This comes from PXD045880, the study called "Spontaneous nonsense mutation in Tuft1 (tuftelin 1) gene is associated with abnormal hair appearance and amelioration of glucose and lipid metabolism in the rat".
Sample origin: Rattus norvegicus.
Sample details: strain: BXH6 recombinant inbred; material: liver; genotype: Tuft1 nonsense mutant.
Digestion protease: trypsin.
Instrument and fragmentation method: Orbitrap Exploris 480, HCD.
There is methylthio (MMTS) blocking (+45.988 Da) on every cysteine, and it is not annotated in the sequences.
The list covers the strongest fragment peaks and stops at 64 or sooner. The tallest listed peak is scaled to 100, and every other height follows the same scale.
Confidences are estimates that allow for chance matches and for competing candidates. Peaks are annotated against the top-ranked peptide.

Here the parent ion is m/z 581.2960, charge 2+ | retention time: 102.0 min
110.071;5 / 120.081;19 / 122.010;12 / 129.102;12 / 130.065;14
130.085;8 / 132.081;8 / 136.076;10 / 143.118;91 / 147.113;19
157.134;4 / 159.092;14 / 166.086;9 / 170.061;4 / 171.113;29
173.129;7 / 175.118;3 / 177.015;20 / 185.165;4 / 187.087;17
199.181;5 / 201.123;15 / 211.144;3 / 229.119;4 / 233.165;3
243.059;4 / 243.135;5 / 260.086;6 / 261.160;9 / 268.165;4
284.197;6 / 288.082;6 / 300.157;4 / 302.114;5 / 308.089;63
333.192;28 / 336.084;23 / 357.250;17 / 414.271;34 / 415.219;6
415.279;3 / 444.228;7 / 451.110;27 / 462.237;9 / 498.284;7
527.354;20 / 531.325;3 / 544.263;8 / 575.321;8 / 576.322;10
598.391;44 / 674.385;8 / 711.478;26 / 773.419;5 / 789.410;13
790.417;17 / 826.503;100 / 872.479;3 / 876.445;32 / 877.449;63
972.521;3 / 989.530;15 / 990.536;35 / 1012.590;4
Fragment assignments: 147.113 -> y1; 357.250 -> y3; 414.271 -> y4; 527.354 -> y5; 598.391 -> y6; 711.478 -> y7; 826.503 -> y8; 1012.590 -> y9; 336.084 -> b2; 451.110 -> b3; 129.102 -> y1-H2O; 130.085 -> y1-NH3; 498.284 -> y9-NH3++; 122.010 -> a1; 308.089 -> a2; 201.123 -> internal DI-CO; 211.144 -> internal PL; 229.119 -> internal DI; 268.165 -> internal LGP; 300.157 -> internal DIA; 302.114 -> internal WD; 159.092 -> imm. W
Best hit: CWDIALGPLK
Est. probability: 99%
Not ruled out: none
PTMs: only the fixed ones | Chemical formula: C53H84N12O13S2 | Calculated mass: 1160.5722 Da | Precursor mass error: +4.5 ppm | Matched intensity: 45% | Bonds covered: 8 of 9 | Protein match: ER membrane protein complex subunit 4 (Emc4, A6HP48) | Location: 69-78 | Observed mass: 1160.577 Da
Likely interfering peptide: GIISDVLEWK (2+), giving 171.113 -> b2; 284.197 -> b3; 333.192 -> y2; 462.237 -> y3; 575.321 -> y4; 674.385 -> y5; 789.410 -> y6; 876.445 -> y7; 989.530 -> y8